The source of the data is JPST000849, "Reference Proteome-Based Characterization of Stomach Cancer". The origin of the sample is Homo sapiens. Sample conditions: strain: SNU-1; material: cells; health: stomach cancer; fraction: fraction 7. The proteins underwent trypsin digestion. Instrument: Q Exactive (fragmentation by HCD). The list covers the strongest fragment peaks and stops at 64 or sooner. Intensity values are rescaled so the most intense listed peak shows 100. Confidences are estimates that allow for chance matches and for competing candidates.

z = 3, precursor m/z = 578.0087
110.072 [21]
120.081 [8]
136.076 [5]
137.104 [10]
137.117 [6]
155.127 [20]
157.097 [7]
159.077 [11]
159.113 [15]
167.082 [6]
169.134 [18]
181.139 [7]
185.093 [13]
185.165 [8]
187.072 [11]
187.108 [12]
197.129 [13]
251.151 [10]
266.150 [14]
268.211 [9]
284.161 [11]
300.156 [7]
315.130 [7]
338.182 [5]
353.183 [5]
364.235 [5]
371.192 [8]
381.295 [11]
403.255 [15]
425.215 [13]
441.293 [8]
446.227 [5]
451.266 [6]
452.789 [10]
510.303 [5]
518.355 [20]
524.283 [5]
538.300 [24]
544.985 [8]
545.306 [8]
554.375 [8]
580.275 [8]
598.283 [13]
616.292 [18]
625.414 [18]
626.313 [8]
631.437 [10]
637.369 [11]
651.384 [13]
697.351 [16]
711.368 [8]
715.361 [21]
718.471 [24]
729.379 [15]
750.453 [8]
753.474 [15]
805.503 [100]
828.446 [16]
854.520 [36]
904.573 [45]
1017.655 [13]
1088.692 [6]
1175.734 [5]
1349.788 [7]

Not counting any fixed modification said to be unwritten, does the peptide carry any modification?
Yes, report a heavy SILAC label on K17.

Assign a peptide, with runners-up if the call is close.
  VPSVSSSALVSSLHLLK[Label:13C(6)15N(2)] | 99%

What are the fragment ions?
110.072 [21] Imm-H
120.081 [8] none
136.076 [5] none
137.104 [10] none
137.117 [6] y1-H2O
155.127 [20] y1
157.097 [7] int(PS-CO)
159.077 [11] int(SA)
159.113 [15] int(SV-CO)
167.082 [6] int(PS-H2O)
169.134 [18] a2
181.139 [7] none
185.093 [13] int(PS)
185.165 [8] none
187.072 [11] none
187.108 [12] int(SV)
197.129 [13] b2
251.151 [10] int(LH)
266.150 [14] b3-H2O
268.211 [9] y2
284.161 [11] b3
300.156 [7] none
315.130 [7] none
338.182 [5] int(SLH)
353.183 [5] none
364.235 [5] int(LHL)
371.192 [8] int(PSVS)
381.295 [11] y3
403.255 [15] y7++
425.215 [13] int(SSLH)
441.293 [8] none
446.227 [5] none
451.266 [6] int(SLHL)
452.789 [10] y8++
510.303 [5] none
518.355 [20] y4
524.283 [5] none
538.300 [24] none
544.985 [8] y16+++
545.306 [8] none
554.375 [8] none
580.275 [8] none
598.283 [13] none
616.292 [18] none
625.414 [18] none
626.313 [8] b7-H2O
631.437 [10] y5
637.369 [11] none
651.384 [13] none
697.351 [16] b8-H2O
711.368 [8] none
715.361 [21] b8
718.471 [24] y6
729.379 [15] none
750.453 [8] none
753.474 [15] none
805.503 [100] y7
828.446 [16] b9
854.520 [36] none
904.573 [45] y8
1017.655 [13] y9
1088.692 [6] y10
1175.734 [5] y11
1349.788 [7] y13